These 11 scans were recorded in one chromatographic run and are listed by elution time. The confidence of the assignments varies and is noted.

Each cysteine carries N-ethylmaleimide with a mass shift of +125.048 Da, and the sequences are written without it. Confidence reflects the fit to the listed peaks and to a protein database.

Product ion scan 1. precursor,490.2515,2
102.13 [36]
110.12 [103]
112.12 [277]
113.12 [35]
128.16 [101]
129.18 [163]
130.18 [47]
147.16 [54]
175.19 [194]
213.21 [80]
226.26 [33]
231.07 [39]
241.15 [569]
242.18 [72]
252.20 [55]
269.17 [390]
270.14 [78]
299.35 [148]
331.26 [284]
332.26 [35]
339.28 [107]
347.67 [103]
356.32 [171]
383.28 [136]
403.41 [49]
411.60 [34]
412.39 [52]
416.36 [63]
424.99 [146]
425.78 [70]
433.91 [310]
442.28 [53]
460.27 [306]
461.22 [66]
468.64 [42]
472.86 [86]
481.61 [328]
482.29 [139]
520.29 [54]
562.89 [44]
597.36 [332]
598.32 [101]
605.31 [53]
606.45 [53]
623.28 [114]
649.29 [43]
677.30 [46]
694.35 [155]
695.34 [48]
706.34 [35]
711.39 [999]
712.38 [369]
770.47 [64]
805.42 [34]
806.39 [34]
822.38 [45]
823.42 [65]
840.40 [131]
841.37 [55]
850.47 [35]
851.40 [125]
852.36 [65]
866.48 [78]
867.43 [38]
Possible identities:
  [Delta:H(2)C(2)]-IENHEGVR - likely
Assigned peaks:
110.12 → imm H
112.12 → a1+
175.19 → y1+
241.15 → a2+
269.17 → b2+
299.35 → y5++
331.26 → y3+
356.32 → y6++
383.28 → b3+
442.28 → y4-H2O+
460.27 → y4+
461.22 → y4+ isotope
481.61 → prec-H2O++
520.29 → b4+
597.36 → y5+
598.32 → y5+ isotope
649.29 → b5+
694.35 → y6-NH3+
695.34 → y6-NH3+ isotope
706.34 → b6+
711.39 → y6+
712.38 → y6+ isotope
805.42 → b7+
822.38 → y7-H2O+
823.42 → y7-NH3+
840.40 → y7+
841.37 → y7+ isotope

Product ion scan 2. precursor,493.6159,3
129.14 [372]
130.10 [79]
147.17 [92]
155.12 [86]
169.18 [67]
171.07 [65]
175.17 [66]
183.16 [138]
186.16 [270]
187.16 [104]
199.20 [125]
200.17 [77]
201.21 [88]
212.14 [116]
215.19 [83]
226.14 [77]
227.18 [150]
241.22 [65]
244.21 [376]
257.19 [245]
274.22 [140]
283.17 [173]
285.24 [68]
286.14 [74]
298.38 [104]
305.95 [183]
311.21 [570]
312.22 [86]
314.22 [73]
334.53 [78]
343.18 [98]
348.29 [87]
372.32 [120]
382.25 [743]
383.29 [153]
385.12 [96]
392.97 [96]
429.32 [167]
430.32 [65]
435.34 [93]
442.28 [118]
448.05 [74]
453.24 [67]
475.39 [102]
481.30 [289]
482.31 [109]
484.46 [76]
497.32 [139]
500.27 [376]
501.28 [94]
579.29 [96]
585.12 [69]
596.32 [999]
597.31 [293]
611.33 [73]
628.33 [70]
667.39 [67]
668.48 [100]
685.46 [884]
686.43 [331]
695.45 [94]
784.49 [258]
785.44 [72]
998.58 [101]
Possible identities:
  [Delta:H(2)C(2)]-VGQAVDVVGQAGKPK - very likely
Theoretical neutral mass: 1477.8253 Da
Order taken from the database: V1-G2
Assigned peaks:
129.14 → y1-H2O+
147.17 → y1+
155.12 → a2+
183.16 → b2+
215.19 → y4++
226.14 → y2-H2O+
227.18 → y2-NH3+
241.22 → b5++
244.21 → y2+
283.17 → a3+
311.21 → b3+
343.18 → y7++
348.29 → b7++
372.32 → y3+
382.25 → b4+
383.29 → b4+ isotope
392.97 → y8++
429.32 → y4+
430.32 → y4+ isotope
442.28 → y9++
481.30 → b5+
500.27 → y5+
501.28 → y5+ isotope
579.29 → b6-NH3+
585.12 → y12++
596.32 → b6+
597.31 → b6+ isotope
611.33 → y6-NH3+
628.33 → y6+
668.48 → y14-H2O++ or y7-NH3+
685.46 → y7+
686.43 → y7+ isotope
695.45 → b7+
784.49 → y8+
785.44 → y8+ isotope
998.58 → y10+

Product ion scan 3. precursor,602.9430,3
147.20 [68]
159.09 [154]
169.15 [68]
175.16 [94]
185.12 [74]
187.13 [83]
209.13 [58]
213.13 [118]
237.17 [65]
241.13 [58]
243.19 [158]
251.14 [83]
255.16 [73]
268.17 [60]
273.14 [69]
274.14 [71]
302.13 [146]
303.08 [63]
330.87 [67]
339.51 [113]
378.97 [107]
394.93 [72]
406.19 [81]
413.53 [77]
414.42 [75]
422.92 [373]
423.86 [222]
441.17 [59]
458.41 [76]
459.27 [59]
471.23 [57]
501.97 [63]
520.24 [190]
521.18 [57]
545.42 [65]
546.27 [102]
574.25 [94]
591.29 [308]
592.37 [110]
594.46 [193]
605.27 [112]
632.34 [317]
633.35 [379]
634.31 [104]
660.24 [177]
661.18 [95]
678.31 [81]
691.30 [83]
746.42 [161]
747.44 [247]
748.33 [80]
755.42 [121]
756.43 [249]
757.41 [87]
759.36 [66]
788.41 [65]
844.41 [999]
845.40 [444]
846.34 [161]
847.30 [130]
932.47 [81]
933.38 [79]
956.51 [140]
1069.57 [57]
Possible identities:
  [Delta:H(2)C(2)]-TDYNASVSVPDSSGPER - very likely
Theoretical neutral mass: 1805.8068 Da
Order taken from the database: T1-D2, V7-V9, G14-E16
Assigned peaks:
175.16 → y1+
243.19 → b2+
273.14 → y5++
406.19 → b3+
422.92 → y8++
441.17 → y4-NH3+
458.41 → y4+
520.24 → b4+
521.18 → b4+ isotope
545.42 → y5+
574.25 → b5-NH3+
591.29 → b5+
592.37 → b5+ isotope
632.34 → y6+
660.24 → b6-H2O+
661.18 → b6-H2O+ isotope
678.31 → b6+
747.44 → y7+
748.33 → y7+ isotope
759.36 → b7-H2O+
844.41 → y8+
845.40 → y8+ isotope

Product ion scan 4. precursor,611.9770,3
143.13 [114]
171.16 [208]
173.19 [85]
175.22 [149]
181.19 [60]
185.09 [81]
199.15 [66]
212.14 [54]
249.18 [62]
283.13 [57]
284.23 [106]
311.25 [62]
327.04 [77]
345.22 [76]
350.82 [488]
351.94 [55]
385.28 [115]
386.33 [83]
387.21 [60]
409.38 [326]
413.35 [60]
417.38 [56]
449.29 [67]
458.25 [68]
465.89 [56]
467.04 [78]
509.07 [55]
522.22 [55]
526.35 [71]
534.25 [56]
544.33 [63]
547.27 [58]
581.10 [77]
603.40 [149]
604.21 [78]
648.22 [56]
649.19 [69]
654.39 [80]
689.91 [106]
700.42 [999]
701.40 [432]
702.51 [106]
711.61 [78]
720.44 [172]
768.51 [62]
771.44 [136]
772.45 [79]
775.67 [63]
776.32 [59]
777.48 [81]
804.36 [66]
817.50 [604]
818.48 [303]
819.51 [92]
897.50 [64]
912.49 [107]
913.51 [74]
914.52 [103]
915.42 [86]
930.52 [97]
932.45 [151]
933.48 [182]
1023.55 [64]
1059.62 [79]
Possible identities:
  [Acetyl]-LKEIYENMAPGENKR - very likely
Chemical formula: C79H128N22O26S
Theoretical neutral mass: 1832.9091 Da
Order taken from the database: L1-K2, E6-N7, G11-E12, N13-K14
Assigned peaks:
175.22 → y1+
284.23 → b2+
345.22 → b5++
350.82 → y6++
385.28 → a3+
413.35 → b3+
417.38 → y3+
526.35 → b4+
603.40 → y5+
604.21 → y5+ isotope
700.42 → y6+
701.40 → y6+ isotope
711.61 → y12++
771.44 → y7+
772.45 → y7+ isotope
914.52 → b7-H2O+
932.45 → b7+

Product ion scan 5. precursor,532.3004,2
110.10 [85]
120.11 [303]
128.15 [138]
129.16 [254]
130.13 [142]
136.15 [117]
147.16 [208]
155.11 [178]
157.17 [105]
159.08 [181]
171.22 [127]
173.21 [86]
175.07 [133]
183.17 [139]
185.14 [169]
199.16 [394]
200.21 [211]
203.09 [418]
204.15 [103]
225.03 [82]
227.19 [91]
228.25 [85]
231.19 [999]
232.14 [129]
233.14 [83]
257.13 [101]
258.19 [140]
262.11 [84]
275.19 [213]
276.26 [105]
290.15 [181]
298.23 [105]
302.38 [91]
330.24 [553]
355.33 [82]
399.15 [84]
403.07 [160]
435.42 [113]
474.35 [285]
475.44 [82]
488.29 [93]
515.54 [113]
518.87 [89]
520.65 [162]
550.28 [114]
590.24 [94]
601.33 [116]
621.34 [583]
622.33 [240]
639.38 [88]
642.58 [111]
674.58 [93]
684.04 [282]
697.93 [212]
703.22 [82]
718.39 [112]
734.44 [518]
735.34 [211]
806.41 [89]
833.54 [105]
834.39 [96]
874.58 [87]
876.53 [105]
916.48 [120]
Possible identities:
  [Delta:H(2)C(2)]-FGVIFAGAQK - very likely
Theoretical neutral mass: 1062.5862 Da
Order taken from the database: F1-G2, A6-G7
Assigned peaks:
120.11 → imm F
129.16 → y1-H2O+
147.16 → y1+
203.09 → a2+
231.19 → b2+
258.19 → y2-NH3+
275.19 → y2+
330.24 → b3+
474.35 → y5+
475.44 → y5+ isotope
621.34 → y6+
622.33 → y6+ isotope
718.39 → b7+
734.44 → y7+
735.34 → y7+ isotope
833.54 → y8+

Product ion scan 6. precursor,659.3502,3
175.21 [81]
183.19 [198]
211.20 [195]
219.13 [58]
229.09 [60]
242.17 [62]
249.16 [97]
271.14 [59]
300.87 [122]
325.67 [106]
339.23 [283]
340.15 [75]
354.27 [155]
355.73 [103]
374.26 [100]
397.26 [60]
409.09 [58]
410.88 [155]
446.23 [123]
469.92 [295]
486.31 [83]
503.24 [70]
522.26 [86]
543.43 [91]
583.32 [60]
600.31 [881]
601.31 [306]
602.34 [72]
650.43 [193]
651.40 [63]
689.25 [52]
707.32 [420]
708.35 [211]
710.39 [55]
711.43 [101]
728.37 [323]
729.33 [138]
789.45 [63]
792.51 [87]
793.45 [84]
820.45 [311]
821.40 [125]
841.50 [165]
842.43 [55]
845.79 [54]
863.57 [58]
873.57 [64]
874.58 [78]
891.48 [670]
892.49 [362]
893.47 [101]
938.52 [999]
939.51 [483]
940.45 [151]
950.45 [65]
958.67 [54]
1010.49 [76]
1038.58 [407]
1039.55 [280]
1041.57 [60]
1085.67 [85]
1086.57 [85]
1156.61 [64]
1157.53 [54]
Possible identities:
  [Acetyl]-HQTLQGLAFPLQPEAQR - long shot
Assigned peaks:
175.21 → y1+
300.87 → y5++
325.67 → b5++
354.27 → b6++
374.26 → y3+
409.09 → b3+
410.88 → b7++
446.23 → b8++
469.92 → y8++
486.31 → y4-NH3+
503.24 → y4+
522.26 → b4+
543.43 → y9++
583.32 → y5-NH3+
600.31 → y5+
601.31 → y5+ isotope
650.43 → b5+
651.40 → b5+ isotope
707.32 → b6+
708.35 → b6+ isotope
710.39 → y6-H2O+
711.43 → y6-NH3+
728.37 → y6+
729.33 → y6+ isotope
820.45 → b7+
821.40 → b7+ isotope
841.50 → y7+
842.43 → y7+ isotope
873.57 → b8-H2O+
891.48 → b8+
892.49 → b8+ isotope
938.52 → y8+
939.51 → y8+ isotope
1038.58 → b9+
1039.55 → b9+ isotope
1085.67 → y9+
1156.61 → y10+
1157.53 → y10+ isotope

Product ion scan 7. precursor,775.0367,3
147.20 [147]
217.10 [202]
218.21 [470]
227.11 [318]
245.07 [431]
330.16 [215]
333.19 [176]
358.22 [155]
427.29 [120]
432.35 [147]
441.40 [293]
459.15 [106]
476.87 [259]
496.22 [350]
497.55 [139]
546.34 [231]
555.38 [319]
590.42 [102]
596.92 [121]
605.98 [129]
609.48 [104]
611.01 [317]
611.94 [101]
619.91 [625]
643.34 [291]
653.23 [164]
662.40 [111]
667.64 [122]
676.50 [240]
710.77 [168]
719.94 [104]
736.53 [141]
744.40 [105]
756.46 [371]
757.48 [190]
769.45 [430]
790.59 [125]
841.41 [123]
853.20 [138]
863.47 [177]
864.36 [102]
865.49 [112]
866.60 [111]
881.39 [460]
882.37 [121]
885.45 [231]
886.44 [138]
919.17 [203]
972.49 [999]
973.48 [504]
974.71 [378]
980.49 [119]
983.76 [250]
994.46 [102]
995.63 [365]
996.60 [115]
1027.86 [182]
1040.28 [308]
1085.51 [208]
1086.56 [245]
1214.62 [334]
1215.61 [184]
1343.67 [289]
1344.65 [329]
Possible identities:
  [Acetyl]-DSIEKEHVEEISELFYDAK - likely
Assigned peaks:
147.20 → y1+
217.10 → a2+
218.21 → y2+
227.11 → b2-H2O+
245.07 → b2+
330.16 → a3+
333.19 → y3+
358.22 → b3+
441.40 → b7++
496.22 → y4+
546.34 → b9-H2O++
555.38 → b9++
611.01 → b10-H2O++
619.91 → b10++
643.34 → y5+
676.50 → b11++
719.94 → b12++
744.40 → b6+
756.46 → y6+
757.48 → y6+ isotope
790.59 → y13++
863.47 → b7-H2O+
881.39 → b7+
882.37 → b7+ isotope
885.45 → y7+
886.44 → y7+ isotope
919.17 → y15++
972.49 → y8+
973.48 → y8+ isotope
980.49 → b8+
983.76 → y16++
1040.28 → y17++
1085.51 → y9+
1214.62 → y10+
1215.61 → y10+ isotope
1343.67 → y11+

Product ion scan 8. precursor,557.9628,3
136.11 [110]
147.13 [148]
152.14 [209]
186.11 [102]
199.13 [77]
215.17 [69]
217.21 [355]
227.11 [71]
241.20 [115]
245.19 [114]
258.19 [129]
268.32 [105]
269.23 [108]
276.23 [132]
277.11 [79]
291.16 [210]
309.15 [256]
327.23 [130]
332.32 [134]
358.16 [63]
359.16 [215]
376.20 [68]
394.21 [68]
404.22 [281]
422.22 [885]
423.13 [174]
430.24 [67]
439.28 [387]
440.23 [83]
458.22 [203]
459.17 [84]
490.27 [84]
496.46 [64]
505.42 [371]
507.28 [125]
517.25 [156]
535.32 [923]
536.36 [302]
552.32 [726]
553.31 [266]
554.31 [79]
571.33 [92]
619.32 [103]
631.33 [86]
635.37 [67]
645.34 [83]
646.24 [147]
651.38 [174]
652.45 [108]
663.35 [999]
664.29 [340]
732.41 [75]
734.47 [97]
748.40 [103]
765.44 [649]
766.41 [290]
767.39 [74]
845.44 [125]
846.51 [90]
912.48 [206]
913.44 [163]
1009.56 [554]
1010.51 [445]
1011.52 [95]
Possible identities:
  [Acetyl]-HELLQPFNVLYEK - very likely
Chemical formula: C79H118N18O22
Theoretical neutral mass: 1670.8668 Da
Order taken from the database: H1-E2
Assigned peaks:
136.11 → imm Y
147.13 → y1+
152.14 → a1+
258.19 → y2-H2O+
268.32 → b4++
276.23 → y2+
291.16 → b2-H2O+
309.15 → b2+
332.32 → b5++
394.21 → a3+
404.22 → b3-H2O+
422.22 → b3+
423.13 → b3+ isotope
439.28 → y3+
440.23 → y3+ isotope
496.46 → y8-H2O++
505.42 → y8++
507.28 → a4+
517.25 → b4-H2O+
535.32 → b4+
536.36 → b4+ isotope
552.32 → y4+
553.31 → y4+ isotope
635.37 → a5+
645.34 → b5-H2O+
651.38 → y5+
663.35 → b5+
664.29 → b5+ isotope
732.41 → a6+
748.40 → y6-NH3+
765.44 → y6+
766.41 → y6+ isotope
912.48 → y7+
1009.56 → y8+
1010.51 → y8+ isotope

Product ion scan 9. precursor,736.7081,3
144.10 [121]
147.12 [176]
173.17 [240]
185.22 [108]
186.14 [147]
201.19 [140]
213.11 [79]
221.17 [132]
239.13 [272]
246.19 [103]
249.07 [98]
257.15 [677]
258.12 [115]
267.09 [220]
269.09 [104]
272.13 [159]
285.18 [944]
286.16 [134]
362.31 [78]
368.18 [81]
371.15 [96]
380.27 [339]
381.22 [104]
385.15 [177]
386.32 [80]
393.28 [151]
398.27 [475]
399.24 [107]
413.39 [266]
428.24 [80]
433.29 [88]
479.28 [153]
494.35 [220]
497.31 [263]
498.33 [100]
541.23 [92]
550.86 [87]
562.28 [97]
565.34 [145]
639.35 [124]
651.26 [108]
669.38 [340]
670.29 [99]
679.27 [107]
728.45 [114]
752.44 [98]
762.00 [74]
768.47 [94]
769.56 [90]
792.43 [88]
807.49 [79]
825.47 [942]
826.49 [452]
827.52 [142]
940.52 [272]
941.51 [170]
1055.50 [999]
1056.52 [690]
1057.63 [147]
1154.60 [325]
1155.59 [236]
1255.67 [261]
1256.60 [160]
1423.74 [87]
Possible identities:
  [Acetyl]-EILVGDVGQTVDDPYATFVK - toss-up
Assigned peaks:
144.10 → a1+
147.12 → y1+
246.19 → y2+
257.15 → a2+
267.09 → b2-H2O+
285.18 → b2+
380.27 → b3-H2O+
381.22 → b3-H2O+ isotope
393.28 → y3+
398.27 → b3+
399.24 → b3+ isotope
413.39 → y7++ or b8++
479.28 → b4-H2O+
494.35 → y4+
497.31 → b4+
498.33 → b4+ isotope
565.34 → y5+
669.38 → b6+
670.29 → b6+ isotope
728.45 → y6+
768.47 → b7+
825.47 → y7+ or b8+
940.52 → y8+
941.51 → y8+ isotope
1055.50 → y9+
1056.52 → y9+ isotope
1154.60 → y10+
1155.59 → y10+ isotope
1255.67 → y11+
1256.60 → y11+ isotope
1423.74 → y13-NH3+

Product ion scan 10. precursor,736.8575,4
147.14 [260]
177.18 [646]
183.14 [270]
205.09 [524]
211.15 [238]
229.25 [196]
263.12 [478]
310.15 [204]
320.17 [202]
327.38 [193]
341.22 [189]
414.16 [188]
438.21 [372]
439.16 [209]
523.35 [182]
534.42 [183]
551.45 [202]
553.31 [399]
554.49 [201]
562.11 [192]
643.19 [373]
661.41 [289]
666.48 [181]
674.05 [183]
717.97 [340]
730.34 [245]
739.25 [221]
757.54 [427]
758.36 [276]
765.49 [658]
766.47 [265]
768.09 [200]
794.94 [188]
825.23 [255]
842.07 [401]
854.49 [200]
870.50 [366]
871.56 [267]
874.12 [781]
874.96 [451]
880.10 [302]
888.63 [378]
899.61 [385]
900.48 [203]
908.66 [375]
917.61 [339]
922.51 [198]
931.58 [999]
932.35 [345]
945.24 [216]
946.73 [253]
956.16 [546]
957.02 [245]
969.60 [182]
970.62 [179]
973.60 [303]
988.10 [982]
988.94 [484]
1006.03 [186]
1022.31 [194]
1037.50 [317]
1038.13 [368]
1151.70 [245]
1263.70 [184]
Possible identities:
  GFDPLLNLVLDGTIEYM[Oxidation]RDPDDQYK isolated at M+1 - very likely
Chemical formula: C131H199N31O44S
Theoretical neutral mass: 2942.4008 Da
Order taken from the database: G1-F2, P4-L6, G12-T13, I14-E15, Y16-D19, P20-D21
Assigned peaks:
147.14 → y1+
177.18 → a2+
205.09 → b2+
310.15 → y2+
320.17 → b3+
438.21 → y3+
553.31 → y4+
674.05 → y10++
757.54 → b7+
765.49 → y6+
766.47 → y6+ isotope
768.09 → y19+++
794.94 → y12++
870.50 → b8+
874.12 → y14++
922.51 → y15-H2O++
931.58 → y15++
969.60 → b9+
988.10 → y16++
1037.50 → y17++

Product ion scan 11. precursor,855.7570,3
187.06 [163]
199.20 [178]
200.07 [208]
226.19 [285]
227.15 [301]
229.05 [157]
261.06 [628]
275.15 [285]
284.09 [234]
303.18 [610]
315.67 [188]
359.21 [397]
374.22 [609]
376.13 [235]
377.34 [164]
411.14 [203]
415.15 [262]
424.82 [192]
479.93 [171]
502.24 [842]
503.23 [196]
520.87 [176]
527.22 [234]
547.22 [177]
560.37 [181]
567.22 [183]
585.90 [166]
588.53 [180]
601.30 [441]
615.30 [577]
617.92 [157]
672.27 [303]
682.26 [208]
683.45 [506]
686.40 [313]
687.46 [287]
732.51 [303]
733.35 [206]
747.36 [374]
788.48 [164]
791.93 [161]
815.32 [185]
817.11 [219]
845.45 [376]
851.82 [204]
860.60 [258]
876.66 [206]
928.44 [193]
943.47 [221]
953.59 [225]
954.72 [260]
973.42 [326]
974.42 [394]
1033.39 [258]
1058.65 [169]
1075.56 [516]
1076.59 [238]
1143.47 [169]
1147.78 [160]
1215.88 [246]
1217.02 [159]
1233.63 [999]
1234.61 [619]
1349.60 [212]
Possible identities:
  [Acetyl]-LFAQLAGDDMEVSATELMNILNK - very likely
Chemical formula: C111H181N27O38S2
Theoretical neutral mass: 2564.2502 Da
Order taken from the database: L1-F2, A3-Q4, G7-D9, M10-V12, S13-A14, N19-L21, N22-K23
Assigned peaks:
261.06 → y2+
275.15 → a2+
303.18 → b2+
374.22 → y3+ or b3+
502.24 → b4+
503.23 → b4+ isotope
601.30 → y5+
615.30 → b5+
686.40 → b6+
732.51 → y6+
845.45 → y7+
851.82 → b16-H2O++
973.42 → b9+
974.42 → y8+
1075.56 → y9+
1076.59 → y9+ isotope
1233.63 → y11+
1234.61 → y11+ isotope

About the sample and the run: The study's record names Homo sapiens and Mus musculus. Sample conditions: extract: in-gel tryptic digest. The protease here was trypsin. Precursors were fragmented using HCD; instrument: Orbitrap Fusion Lumos. The fragment scans are low resolution (about ±0.5 m/z).